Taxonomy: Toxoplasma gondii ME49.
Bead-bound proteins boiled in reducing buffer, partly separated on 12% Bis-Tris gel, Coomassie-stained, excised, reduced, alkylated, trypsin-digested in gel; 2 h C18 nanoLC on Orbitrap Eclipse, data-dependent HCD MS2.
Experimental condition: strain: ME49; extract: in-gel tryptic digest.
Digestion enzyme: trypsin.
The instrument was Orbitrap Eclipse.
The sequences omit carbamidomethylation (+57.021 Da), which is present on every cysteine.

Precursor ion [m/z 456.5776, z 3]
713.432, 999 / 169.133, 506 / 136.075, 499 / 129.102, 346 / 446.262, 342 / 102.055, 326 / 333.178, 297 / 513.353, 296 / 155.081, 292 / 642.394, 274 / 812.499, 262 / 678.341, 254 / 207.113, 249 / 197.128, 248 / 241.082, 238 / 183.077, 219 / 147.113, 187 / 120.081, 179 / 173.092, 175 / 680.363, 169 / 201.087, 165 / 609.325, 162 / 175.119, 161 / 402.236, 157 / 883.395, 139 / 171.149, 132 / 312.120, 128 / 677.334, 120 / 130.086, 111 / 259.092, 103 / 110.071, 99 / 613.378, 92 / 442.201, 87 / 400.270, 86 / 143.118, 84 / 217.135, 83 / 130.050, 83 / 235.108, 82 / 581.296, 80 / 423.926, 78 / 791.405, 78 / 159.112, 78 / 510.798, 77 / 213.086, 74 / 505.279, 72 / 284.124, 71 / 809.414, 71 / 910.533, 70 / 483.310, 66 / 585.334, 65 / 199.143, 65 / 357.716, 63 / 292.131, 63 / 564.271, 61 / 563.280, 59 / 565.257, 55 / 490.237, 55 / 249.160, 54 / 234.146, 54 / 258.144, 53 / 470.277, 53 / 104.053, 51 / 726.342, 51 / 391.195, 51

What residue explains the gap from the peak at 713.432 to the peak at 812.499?
The difference is 99.067, which corresponds to valine (V), residue mass 99.068.

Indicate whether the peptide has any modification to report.
No reportable modification.

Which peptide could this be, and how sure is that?
* EAEEPVAEIRPK [99%]

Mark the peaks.
147.113 is y1, 400.270 is y3, 513.353 is y4, 642.394 is y5, 713.432 is y6, 812.499 is y7, 201.087 is b2, 726.342 is b7, 129.102 is y1-18, 130.086 is y1-17, 510.798 is y9-18^2, 183.077 is b2-18, 312.120 is b3-18, 102.055 is a1, 173.092 is a2

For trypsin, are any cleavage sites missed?
No.

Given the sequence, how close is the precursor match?
+1.3 ppm, based on a calculated m/z of 456.5770.

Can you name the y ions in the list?
y1, y3, y4, y5, y6 and y7.

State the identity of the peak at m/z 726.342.
The peak at m/z 726.342 is the ion b7, which here means the first 7 residues (EAEEPVA), charge 1+.